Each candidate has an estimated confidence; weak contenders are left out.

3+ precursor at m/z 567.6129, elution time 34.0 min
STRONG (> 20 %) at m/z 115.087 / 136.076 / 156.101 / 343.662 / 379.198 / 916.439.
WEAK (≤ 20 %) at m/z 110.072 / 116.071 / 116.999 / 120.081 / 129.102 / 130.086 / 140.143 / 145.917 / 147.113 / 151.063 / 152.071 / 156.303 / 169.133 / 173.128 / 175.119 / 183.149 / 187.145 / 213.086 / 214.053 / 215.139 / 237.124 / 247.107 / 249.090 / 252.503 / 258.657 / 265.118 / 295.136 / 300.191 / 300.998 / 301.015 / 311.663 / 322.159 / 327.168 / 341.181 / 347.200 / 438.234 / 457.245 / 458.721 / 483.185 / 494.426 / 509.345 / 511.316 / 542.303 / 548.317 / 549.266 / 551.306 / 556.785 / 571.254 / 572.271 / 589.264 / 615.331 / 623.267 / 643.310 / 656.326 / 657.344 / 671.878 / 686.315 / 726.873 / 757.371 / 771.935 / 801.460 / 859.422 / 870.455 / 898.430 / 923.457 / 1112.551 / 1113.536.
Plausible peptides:
1) TM[Oxidation]KPDPVGSK[Lactyl]DYFK	90%
Chemical formula: C76H117N17O25S; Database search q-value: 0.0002; Protein: thioredoxin-dependent peroxiredoxin (LOC113218034, A0A6J1TKC8); Location: 180-193; Observed mass: 1699.817 Da
Peaks accounted for: 147.113 = y1, 457.245 = y3, 572.271 = y4, 859.422 = y6, 916.439 = y7, 458.721 = y7 2+, 1112.551 = y9, 556.785 = y9 2+, 726.873 = y12 2+, 249.090 = b2, 589.264 = b5, 295.136 = b5 2+, 686.315 = b6, 343.662 = b6 2+, 129.102 = y1-H2O, 130.086 = y1-NH3, 898.430 = y7-H2O, 571.254 = b5-H2O, 341.181 = internal-KPD, 438.234 = internal-KPDP, 656.326 = internal-PVGSK[Lactyl]D, 120.081 = imm F, 136.076 = imm Y

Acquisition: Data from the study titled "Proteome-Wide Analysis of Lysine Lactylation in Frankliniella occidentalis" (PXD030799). The biological material was derived from Frankliniella sp. BIOUG14947-G11. Conditions of this sample: material: whole insect; extract: anti-lactyllysine immunoaffinity enrichment. Digestion was done with trypsin. Spectra from Q Exactive HF, fragmentation method HCD.